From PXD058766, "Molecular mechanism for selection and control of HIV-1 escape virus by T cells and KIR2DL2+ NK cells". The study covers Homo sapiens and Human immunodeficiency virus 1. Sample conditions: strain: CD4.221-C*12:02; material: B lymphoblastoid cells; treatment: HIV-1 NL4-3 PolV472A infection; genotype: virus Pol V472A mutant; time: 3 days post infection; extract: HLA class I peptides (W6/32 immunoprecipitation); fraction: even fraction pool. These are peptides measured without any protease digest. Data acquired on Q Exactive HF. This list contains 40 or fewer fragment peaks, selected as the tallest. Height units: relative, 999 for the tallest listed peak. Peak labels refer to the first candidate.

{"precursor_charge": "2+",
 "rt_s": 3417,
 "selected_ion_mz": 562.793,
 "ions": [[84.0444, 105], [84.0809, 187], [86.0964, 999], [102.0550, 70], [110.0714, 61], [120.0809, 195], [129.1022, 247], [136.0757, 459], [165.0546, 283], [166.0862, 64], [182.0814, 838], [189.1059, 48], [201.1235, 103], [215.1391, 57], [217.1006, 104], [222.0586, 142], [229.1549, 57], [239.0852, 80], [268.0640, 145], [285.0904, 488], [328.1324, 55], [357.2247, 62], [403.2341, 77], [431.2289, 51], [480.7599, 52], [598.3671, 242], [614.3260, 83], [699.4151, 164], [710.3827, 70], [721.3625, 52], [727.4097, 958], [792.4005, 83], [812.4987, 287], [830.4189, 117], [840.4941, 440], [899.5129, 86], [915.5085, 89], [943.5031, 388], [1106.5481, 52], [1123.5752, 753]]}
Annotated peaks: 182.08 [y1 +Y] | 285.09 [y2 +C] | 201.12 [b2 +LS] | 357.22 [b3 +R] | 598.37 [b5 +LQ] | 727.41 [b6 +E] | 840.49 [b7 +L] | 943.50 [b8 +C] | 710.38 [b6-17] | 699.42 [a6] | 812.50 [a7] | 915.51 [a8] | 189.11 [int LC-28] | 217.10 [int LC] | 84.04 [Imm-E-18] | 86.10 [Imm-L/I] | 102.06 [Imm-E] | 136.08 [Imm-Y]
Top candidate: LSRLQELCY 99%
Modifications: none; Formula: C49H81N13O15S; Intensity explained: 66%; Bonds covered: 6 of 8; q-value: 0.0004; Source protein: Zinc finger protein 397 (ZNF397, Q8NF99); Position in protein: 68-76; Precursor neutral mass: 1123.571 Da; Order not shown by the fragments: L1-S2, L4-Q5